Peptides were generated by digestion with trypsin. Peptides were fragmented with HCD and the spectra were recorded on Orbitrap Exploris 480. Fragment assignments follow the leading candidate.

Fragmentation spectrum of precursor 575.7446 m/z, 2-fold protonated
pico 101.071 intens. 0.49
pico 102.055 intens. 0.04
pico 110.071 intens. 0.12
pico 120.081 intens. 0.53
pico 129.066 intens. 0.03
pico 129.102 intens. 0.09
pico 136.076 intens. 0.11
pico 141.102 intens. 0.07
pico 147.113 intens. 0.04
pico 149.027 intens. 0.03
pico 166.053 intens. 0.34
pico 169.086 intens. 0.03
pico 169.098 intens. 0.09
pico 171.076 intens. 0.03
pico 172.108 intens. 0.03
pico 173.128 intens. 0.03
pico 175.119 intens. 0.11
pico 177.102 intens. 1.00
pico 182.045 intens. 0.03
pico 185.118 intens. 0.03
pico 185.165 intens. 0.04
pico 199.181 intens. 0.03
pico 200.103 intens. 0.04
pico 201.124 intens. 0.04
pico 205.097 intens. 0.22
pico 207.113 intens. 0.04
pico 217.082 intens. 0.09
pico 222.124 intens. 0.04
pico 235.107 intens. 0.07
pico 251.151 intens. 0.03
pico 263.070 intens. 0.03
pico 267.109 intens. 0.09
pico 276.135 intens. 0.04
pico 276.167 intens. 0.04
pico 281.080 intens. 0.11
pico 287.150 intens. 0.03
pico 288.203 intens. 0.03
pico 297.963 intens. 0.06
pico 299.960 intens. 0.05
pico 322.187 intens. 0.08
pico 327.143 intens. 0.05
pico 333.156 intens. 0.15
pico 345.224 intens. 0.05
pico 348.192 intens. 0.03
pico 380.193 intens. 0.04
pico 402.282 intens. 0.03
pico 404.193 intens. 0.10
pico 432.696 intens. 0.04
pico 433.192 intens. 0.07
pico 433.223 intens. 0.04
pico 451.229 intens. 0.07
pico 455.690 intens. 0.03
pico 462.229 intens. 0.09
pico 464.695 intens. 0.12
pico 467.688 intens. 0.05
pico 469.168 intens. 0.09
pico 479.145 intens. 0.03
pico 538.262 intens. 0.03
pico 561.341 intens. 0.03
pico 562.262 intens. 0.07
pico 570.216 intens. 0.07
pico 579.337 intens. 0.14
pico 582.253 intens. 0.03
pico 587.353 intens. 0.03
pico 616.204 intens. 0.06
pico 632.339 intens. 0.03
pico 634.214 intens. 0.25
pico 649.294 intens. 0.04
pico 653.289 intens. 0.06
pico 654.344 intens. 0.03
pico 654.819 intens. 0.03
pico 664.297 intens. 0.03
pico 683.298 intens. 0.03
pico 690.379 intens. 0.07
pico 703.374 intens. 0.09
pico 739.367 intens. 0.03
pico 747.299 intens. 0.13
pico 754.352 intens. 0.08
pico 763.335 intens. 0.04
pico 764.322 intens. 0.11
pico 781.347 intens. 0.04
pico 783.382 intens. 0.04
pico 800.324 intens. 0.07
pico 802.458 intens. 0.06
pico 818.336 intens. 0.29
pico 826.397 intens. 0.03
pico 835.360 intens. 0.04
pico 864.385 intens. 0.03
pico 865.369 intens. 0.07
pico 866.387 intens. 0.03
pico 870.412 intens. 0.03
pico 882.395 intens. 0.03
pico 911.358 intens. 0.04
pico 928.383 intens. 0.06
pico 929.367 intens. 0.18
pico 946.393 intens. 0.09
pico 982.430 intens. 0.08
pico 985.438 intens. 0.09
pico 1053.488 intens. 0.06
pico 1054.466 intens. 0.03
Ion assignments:
m/z 166.05: y1 +M[Oxidation]
m/z 281.08: y2 +D
m/z 634.21: y5 +HES
m/z 747.30: y6 +I
m/z 818.34: y7 +A
m/z 946.39: y8 +Q
m/z 205.10: b2 +GF
m/z 333.16: b3 +Q
m/z 404.19: b4 +A
m/z 783.38: b7 +IHE
m/z 870.41: b8 +S
m/z 985.44: b9 +D
m/z 217.08: y2-CH4SO
m/z 263.07: y2-H2O
m/z 479.15: y4-H2O
m/z 570.22: y5-CH4SO
m/z 616.20: y5-H2O
m/z 683.30: y6-CH4SO
m/z 800.32: y7-H2O
m/z 882.40: y8-CH4SO
m/z 928.38: y8-H2O
m/z 929.37: y8-NH3
m/z 464.70: y8-H2O++
m/z 177.10: a2
m/z 172.11: int(QA-CO)
m/z 200.10: int(QA)
m/z 251.15: int(IH)
m/z 267.11: int(HE)
m/z 276.14: int(FQ)
m/z 322.19: int(AIH)
m/z 380.19: int(IHE)
m/z 451.23: int(AIHE)
m/z 469.17: int(HESD)
m/z 101.07: Imm-Q
m/z 102.06: Imm-E
m/z 110.07: Imm-H
m/z 120.08: Imm-F
Candidates:
- GFQAIHESDM[Oxidation]	0.99
Calculated monoisotopic mass: 1149.4761 Da
Precursor error: -1.2 ppm
Share of listed intensity explained: 63%
Bond coverage: 7 of 9
Neutral mass: 1149.475 Da